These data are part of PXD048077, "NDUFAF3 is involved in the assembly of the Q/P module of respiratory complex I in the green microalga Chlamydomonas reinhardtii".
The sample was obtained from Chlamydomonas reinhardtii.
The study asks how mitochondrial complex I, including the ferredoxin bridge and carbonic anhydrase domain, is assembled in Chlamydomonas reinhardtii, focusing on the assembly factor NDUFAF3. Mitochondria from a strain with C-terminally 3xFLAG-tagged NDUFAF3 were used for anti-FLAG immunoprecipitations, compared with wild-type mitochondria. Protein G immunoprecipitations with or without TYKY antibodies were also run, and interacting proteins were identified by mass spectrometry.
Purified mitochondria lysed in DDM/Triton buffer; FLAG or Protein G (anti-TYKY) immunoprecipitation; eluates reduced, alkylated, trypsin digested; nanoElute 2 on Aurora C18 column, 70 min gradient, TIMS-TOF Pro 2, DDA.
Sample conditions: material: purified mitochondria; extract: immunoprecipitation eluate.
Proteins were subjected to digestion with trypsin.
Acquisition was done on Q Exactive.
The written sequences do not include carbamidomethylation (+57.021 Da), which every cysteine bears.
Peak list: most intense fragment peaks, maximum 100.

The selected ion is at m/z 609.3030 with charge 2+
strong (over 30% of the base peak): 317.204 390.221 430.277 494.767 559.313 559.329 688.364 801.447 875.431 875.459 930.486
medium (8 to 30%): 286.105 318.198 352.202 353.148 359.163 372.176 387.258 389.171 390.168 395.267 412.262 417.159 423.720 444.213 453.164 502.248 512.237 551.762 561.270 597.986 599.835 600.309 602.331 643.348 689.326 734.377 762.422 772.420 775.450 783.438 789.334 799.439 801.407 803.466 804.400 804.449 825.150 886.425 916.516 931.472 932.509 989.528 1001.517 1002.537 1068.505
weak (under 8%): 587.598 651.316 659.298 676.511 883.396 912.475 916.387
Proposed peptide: DTAELEELAAR
Estimated probability: 99%
Close rivals: none
Calculated monoisotopic mass: 1216.5935 Da
Precursor error: -1.7 ppm
Intensity explained: 32%
Bonds covered: 6 of 10
Source protein: Radical SAM core domain-containing protein (CHLRE_01g043000v5, A0A2K3E7K7)
Taxon: Chlamydomonas reinhardtii
Neutral mass: 1216.591 Da
Order taken from the database: D1-T2, L8-R11
Fragment matches: 688.36 y6, 801.45 y7, 930.49 y8, 559.31 y5, 430.28 y4, 372.18 int ELE, 1001.52 y9, 512.24 b5-H2O, 417.16 b4, 600.31 precursor-H2O(2+), 783.44 y7-H2O, 659.30 b6, 883.40 b8-H2O, 912.48 y8-H2O